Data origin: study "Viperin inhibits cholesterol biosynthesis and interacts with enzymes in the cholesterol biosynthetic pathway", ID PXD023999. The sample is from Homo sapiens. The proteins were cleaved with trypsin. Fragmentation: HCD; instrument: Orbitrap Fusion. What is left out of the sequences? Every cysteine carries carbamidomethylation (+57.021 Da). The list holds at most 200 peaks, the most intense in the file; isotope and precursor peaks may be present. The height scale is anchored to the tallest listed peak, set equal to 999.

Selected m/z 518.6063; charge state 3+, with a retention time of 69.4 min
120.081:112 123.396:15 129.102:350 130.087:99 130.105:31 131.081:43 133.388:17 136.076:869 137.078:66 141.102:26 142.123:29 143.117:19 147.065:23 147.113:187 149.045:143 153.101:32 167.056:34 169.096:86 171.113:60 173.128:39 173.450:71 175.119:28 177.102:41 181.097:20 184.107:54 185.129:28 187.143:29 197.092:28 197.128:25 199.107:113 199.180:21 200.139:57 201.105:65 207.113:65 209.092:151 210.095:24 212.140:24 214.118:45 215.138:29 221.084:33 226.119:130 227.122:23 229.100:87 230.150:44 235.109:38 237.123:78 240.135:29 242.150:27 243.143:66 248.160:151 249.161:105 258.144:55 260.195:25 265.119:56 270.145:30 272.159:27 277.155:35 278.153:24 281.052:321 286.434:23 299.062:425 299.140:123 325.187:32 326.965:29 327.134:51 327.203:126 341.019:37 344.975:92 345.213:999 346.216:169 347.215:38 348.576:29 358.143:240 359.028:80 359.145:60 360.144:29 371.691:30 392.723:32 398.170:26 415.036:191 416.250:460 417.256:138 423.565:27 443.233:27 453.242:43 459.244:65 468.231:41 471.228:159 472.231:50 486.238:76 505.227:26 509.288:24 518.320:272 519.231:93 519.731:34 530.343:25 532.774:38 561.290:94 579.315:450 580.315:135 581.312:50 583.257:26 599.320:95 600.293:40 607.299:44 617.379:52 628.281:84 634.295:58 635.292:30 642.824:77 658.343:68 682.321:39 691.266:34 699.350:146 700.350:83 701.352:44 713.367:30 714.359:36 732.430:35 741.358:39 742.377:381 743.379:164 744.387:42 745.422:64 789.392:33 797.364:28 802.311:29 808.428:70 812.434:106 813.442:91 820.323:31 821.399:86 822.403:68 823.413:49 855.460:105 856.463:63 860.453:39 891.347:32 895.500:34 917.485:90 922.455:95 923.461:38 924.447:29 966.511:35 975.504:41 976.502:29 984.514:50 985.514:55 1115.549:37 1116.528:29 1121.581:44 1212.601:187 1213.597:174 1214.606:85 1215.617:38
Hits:
1) VNKPMELYYAPTK [99%]
Mods: none; Elemental formula: C72H112N16O20S; Calculated mass: 1552.7960 Da; Precursor mass error: +0.7 ppm; Intensity explained: 59%; Cleavages seen: 10 of 12; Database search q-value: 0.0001; Taxon: Homo sapiens; Residues whose order the peaks leave open: V1-N2, M5-E6
Fragment ions: 147.113 y1 | 248.160 y2 | 345.213 y3 | 416.250 y4 | 579.315 y5 | 742.377 y6 | 371.691 y6^2 | 855.460 y7 | 1115.549 y9 | 1212.601 y10 | 214.118 b2 | 699.350 b6 | 812.434 b7 | 975.504 b8 | 129.102 y1-H2O | 130.087 y1-NH3 | 230.150 y2-H2O | 327.203 y3-H2O | 197.092 b2-NH3 | 325.187 b3-NH3 | 682.321 b6-NH3 | 141.102 internal-AP-CO | 169.096 internal-AP | 171.113 internal-PT-CO | 181.097 internal-PT-H2O | 199.107 internal-PT | 201.105 internal-PM-CO | 207.113 internal-YA-CO | 229.100 internal-PM | 235.109 internal-YA | 249.161 internal-LY-CO | 270.145 internal-APT | 277.155 internal-LY | 299.140 internal-YY-CO | 327.134 internal-YY | 358.143 internal-PME | 398.170 internal-YYA | 471.228 internal-PMEL | 486.238 internal-KPME | 634.295 internal-PMELY | 136.076 immonium Y | 130.105 y1-H2O iso1 | 137.078 immonium Y iso1 | 346.216 y3 iso1 | 359.145 internal-PME iso1 | 417.256 y4 iso1 | 472.231 internal-PMEL iso1 | 580.315 y5 iso1 | 635.292 internal-PMELY iso1 | 700.350 b6 iso1 | 701.352 b6 iso2 | 743.379 y6 iso1 | 744.387 y6 iso2 | 813.442 b7 iso1 | 856.463 y7 iso1 | 976.502 b8 iso1 | 1213.597 y10 iso1 | 1214.606 y10 iso2 | 1215.617 y10 iso3